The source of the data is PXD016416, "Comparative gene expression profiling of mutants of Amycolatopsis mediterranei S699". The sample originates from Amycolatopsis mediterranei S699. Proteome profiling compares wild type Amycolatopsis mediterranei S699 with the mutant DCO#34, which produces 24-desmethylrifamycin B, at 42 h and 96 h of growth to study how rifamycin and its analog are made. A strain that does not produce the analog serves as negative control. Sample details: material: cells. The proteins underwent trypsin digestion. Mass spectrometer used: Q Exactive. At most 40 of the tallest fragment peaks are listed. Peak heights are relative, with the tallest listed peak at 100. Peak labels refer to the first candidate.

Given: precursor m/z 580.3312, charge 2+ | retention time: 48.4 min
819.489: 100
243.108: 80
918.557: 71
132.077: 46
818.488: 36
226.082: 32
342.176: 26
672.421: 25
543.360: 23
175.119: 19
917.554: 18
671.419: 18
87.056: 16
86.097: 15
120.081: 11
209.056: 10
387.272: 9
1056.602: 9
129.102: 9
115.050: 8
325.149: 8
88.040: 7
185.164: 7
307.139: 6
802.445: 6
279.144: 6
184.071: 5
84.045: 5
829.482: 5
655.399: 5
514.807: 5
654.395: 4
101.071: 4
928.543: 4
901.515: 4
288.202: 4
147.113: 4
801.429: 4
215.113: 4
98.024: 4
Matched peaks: [(84.045, "Q-NH3 immonium"), (86.097, "L/I immonium"), (87.056, "a1"), (101.071, "Q immonium"), (120.081, "F immonium"), (175.119, "y1"), (215.113, "a2"), (226.082, "b2-NH3"), (243.108, "b2"), (288.202, "y2"), (325.149, "b3-NH3"), (342.176, "b3"), (387.272, "y3"), (543.360, "y5"), (654.395, "y6-NH3"), (671.419, "y6"), (818.488, "y7"), (917.554, "y8")]
ID: NQVFQGVVIR - confident
Mods: none | Theoretical neutral mass: 1158.6509 Da | Share of listed intensity explained: 49% | Bonds covered: 7 of 9 | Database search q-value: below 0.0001 | Protein: Large ribosomal subunit protein bL19 (rplS, A0A9R0U7B2) | Protein's organism: Amycolatopsis mediterranei